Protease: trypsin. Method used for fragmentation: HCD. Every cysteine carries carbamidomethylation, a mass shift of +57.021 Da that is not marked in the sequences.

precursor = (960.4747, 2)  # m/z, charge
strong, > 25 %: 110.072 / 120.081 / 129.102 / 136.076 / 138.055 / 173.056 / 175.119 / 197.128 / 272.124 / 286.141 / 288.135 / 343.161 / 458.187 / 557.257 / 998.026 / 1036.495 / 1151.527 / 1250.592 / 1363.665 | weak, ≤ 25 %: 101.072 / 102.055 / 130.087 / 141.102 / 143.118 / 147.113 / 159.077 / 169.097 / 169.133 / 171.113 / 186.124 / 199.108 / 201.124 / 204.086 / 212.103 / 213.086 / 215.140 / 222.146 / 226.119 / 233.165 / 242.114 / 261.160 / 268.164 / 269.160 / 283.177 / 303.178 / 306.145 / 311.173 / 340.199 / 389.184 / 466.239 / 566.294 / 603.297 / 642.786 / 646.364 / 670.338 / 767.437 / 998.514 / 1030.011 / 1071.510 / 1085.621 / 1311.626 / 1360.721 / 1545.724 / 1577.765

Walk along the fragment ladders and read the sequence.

Precursor at m/z 960.4747 and 2+, hence neutral mass 1918.935 Da.

y ladder as read from the C-terminus, with water plus a proton (19.018) as the base:
y1 175.119: +156.101 = R
y ion 303.178: +128.059 = a gap (could be Q, or A + G, in either order)
y ion 466.239: +163.061 = Y
y ion 603.297: +137.058 = H
y ion 1036.495: +433.198 = an unassigned stretch
y ion 1151.527: +115.032 = D
y ion 1250.592: +99.065 = V
y ion 1363.665: +113.073 = L/I
y ion 1577.765: +214.100 = a gap (could be D + V, in either order)
From the last y ion to the whole peptide (MH+): 342.18 = a gap (could be R + W, in either order)

Stepping through the b ions from the N-terminus, beginning from a proton (1.007):
b ion 173.056: +172.049 = a gap (could be D + G, in either order)
b ion 272.124: +99.068 = V
b ion 343.161: +71.037 = A
b ion 458.187: +115.026 = D
b ion 557.257: +99.070 = V
b ion 670.338: +113.081 = L/I

What the steps support is <gap 172.049>VADVLVD<gap 433.198>HY<gap 128.059>R; they leave the rest open. I and L are not distinguished.

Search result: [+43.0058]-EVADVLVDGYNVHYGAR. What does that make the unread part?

172.049 Da is [+43.0058]-E, whose residues add up to 172.048.
433.198 Da is GYNV, whose residues add up to 433.196.
128.059 Da is GA, whose residues add up to 128.059.
The whole peptide comes to 1918.917 Da, against 1918.935 measured.

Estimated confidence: high
Labelled peaks: 175.119 [y1]; 303.178 [y3]; 466.239 [y4]; 603.297 [y5]; 1036.495 [y9]; 1151.527 [y10]; 1250.592 [y11]; 1363.665 [y12]; 1577.765 [y14]; 173.056 [b1]; 272.124 [b2]; 343.161 [b3]; 458.187 [b4]; 557.257 [b5]; 670.338 [b6]; 143.118 [internal VA-CO]; 171.113 [internal VA]; 286.141 [internal VAD]; 102.055 [E immonium]; 110.072 [H immonium]; 136.076 [Y immonium]